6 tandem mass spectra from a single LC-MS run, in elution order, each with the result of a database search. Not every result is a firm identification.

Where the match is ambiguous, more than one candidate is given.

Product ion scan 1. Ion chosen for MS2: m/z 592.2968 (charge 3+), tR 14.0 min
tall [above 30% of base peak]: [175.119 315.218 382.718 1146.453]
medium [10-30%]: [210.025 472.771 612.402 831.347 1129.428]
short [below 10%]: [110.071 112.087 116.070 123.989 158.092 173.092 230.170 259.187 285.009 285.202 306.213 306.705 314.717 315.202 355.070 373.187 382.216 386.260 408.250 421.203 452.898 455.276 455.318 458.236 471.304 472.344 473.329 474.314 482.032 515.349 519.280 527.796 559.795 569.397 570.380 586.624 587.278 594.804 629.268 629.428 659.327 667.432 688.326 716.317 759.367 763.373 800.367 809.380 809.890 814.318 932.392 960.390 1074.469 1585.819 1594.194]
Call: RTAEEEDEADPK(tmt)R
Chance of being right: 99%
Modifications: a TMT 6/10/11-plex tag on K12
Error: -0.6 ppm
Bond coverage: 9 of 12
Taxon: Mus musculus
Labelled peaks: Imm-R-NH3 (112.09), y1-NH3 (158.09), internal TA (173.09), y1 (175.12), whole tag (230.17), y3-NH3²⁺ (306.71), y3²⁺ (315.22), y5²⁺ (408.25), internal PK(tmt) (455.32), b4 (458.24), y6²⁺ (472.77), y2-NH3 (515.35), prec-NH3³⁺ (586.62), b5 (587.28), y8²⁺ (594.80), y3-NH3 (612.40), y3 (629.43), y9²⁺ (659.33), a6 (688.33), b6 (716.32), y11²⁺ (759.37), y12²⁺ (809.89), b7-NH3 (814.32), b7 (831.35), a8 (932.39), b8 (960.39), b10-NH3 (1129.43), b10 (1146.45)

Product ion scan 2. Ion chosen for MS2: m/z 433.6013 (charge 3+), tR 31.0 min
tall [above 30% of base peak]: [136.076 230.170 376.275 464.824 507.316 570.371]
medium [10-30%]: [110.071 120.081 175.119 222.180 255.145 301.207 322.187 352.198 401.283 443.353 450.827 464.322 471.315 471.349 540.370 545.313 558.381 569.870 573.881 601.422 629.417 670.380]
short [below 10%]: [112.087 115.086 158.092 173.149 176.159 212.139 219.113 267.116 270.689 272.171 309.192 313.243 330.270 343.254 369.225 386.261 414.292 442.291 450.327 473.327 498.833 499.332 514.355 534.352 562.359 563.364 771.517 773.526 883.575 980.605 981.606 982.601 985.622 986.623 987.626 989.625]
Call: K(tmt)ISAYMK(tmt)
Chance of being right: 80%
Labelled peaks: Imm-Y (136.08), whole tag (230.17), b3-H2O²⁺ (270.69), a1 (330.27), y1 (376.28), a2 (443.35), b2 (471.35), y2 (507.32), b3-H2O (540.37), b3 (558.38), a4 (601.42), b4 (629.42), y3 (670.38)

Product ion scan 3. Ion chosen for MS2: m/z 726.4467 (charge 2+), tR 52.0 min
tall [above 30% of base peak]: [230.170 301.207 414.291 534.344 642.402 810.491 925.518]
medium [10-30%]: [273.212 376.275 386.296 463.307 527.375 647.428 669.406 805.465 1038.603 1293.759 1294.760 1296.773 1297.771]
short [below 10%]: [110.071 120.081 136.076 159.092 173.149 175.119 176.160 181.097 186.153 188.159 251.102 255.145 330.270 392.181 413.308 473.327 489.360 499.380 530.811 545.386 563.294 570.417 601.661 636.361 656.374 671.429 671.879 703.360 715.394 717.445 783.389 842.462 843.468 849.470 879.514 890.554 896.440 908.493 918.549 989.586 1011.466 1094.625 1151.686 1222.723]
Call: (tmt)-AILN(deam)YIASK(tmt)
Chance of being right: 99%
Modifications: a TMT 6/10/11-plex tag on the N-terminus, deamidation on N4 and a TMT 6/10/11-plex tag on K9
Error: -0.9 ppm
Bond coverage: 8 of 8
Taxon: Mus musculus
Labelled peaks: Imm-Y (136.08), whole tag (230.17), a1 (273.21), b1 (301.21), y1 (376.28), a2 (386.30), internal LN(deam)Y (392.18), b2 (414.29), y2 (463.31), a3 (499.38), b3 (527.38), y3 (534.34), b4 (642.40), y4 (647.43), prec-H2O²⁺ (717.45), b5 (805.47), y5 (810.49), a6 (890.55), y6-NH3 (908.49), b6 (918.55), y6 (925.52), b7 (989.59), y7 (1038.60), y8 (1151.69)

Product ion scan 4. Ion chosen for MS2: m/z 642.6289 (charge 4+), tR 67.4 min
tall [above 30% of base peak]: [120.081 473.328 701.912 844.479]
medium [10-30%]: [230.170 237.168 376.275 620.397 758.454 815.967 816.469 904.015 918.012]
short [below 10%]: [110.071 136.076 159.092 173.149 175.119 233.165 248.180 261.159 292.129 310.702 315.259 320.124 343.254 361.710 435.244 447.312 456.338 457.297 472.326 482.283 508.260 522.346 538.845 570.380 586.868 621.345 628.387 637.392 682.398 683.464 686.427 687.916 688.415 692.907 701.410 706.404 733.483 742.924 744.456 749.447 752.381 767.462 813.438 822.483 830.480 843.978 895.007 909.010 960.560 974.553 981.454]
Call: (tmt)-IITEK(tmt)ETEIN(deam)GFLFPK(tmt)
Chance of being right: 98%
Modifications: a TMT 6/10/11-plex tag on the N-terminus, a TMT 6/10/11-plex tag on K5, deamidation on N10 and a TMT 6/10/11-plex tag on K16
Error: -0.1 ppm
Bond coverage: 14 of 15
Taxon: Mus musculus
Labelled peaks: Imm-F (120.08), whole tag (230.17), internal FL-CO (233.17), y2²⁺ (237.17), internal FL (261.16), y3²⁺ (310.70), a1 (315.26), internal N(deam)GF (320.12), b1 (343.25), y1 (376.28), b2 (456.34), y2 (473.33), b5²⁺ (522.35), b6²⁺ (586.87), y3 (620.40), b7-H2O²⁺ (628.39), b7²⁺ (637.39), b4 (686.43), b8-H2O²⁺ (692.91), b8²⁺ (701.91), y4 (733.48), b9-H2O²⁺ (749.45), b9²⁺ (758.45), b10²⁺ (815.97), b10²⁺ iso1 (816.47), b11²⁺ (844.48), b12-H2O²⁺ (909.01), b12²⁺ (918.01), b13²⁺ (974.55)

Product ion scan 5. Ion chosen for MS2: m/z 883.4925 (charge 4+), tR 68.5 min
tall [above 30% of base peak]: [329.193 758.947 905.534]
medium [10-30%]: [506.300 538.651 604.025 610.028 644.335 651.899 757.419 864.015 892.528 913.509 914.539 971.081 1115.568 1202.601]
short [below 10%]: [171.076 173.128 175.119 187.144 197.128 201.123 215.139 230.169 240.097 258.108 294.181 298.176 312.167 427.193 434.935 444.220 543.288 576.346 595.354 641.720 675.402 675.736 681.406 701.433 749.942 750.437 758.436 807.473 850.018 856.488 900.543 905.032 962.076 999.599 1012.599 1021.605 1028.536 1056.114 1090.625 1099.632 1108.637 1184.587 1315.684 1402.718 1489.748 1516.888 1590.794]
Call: (tmt)-K(tmt)YRIPADVDPLTITSSLSSDGVLTVN(deam)GPR
Chance of being right: 99%
Modifications: a TMT 6/10/11-plex tag on the N-terminus, a TMT 6/10/11-plex tag on K1 and deamidation on N26
Error: +0.3 ppm
Bond coverage: 21 of 28
Taxon: Mus musculus
Labelled peaks: internal SL-CO (173.13), y1 (175.12), internal LT-CO (187.14), internal LT-H2O (197.13), internal SL (201.12), internal LT (215.14), whole tag (230.17), y3-NH3 (312.17), y3 (329.19), y4-NH3 (427.19), b7³⁺ (434.94), y4 (444.22), b9³⁺ (506.30), b10³⁺ (538.65), y5 (543.29), b11³⁺ (576.35), b12³⁺ (610.03), y6 (644.34), b7²⁺ (651.90), b14³⁺ (681.41), b8²⁺ (701.43), b9-H2O²⁺ (749.94), b9-NH3²⁺ (750.44), y7 (757.42), b9²⁺ (758.95), b10²⁺ (807.47), y8 (856.49), b11²⁺ (864.02), b12-H2O²⁺ (905.53), y9 (913.51), b12²⁺ (914.54), b13-H2O²⁺ (962.08), b13²⁺ (971.08), b14-H2O²⁺ (1012.60), b14²⁺ (1021.61), y10 (1028.54), b15-H2O²⁺ (1056.11), b16-H2O²⁺ (1099.63), b16²⁺ (1108.64), y11 (1115.57), y12-H2O (1184.59), y12 (1202.60), y13 (1315.68), y14 (1402.72), y15 (1489.75), b9 (1516.89), y16 (1590.79)

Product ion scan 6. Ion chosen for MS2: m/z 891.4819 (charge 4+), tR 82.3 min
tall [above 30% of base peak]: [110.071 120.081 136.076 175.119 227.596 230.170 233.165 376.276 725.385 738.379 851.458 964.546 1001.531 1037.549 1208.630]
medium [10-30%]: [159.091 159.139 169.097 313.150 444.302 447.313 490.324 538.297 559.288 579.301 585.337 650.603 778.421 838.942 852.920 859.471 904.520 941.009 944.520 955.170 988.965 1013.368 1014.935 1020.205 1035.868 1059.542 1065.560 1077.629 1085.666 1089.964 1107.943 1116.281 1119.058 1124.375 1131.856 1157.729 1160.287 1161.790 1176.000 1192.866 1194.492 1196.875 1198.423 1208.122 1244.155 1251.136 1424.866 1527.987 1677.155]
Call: RGQIC(cam)WYQK(tmt)PGIGLDAINDALLLEASIYR
Chance of being right: 90%
Modifications: carbamidomethylation on C5 and a TMT 6/10/11-plex tag on K9
Error: +0.4 ppm
Bond coverage: 10 of 28
Taxon: Mus musculus
Labelled peaks: Imm-Y (136.08), Imm-W (159.09), y1 (175.12), whole tag (230.17), y4 (538.30), b9²⁺ (725.39), y6 (738.38), y15²⁺ (838.94), y7 (851.46), y8 (964.55), b15²⁺ (1001.53), y9 (1077.63), b19²⁺ (1208.12), b19²⁺ iso1 (1208.63)

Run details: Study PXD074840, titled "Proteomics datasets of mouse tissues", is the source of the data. The sample derives from Mus musculus. Tissue-resolved proteome and N-glycoproteome atlas of adult male and female C57BL/6N mice across many tissues. Each tissue was analysed as a TMT 11-plex set of five males and five females plus a pooled reference. Recorded for this sample: strain: C57BL/6N; sex: male and female mixed in TMT set. Proteolysis: trypsin. MS instrument: Orbitrap Exploris 240 | fragmentation: HCD.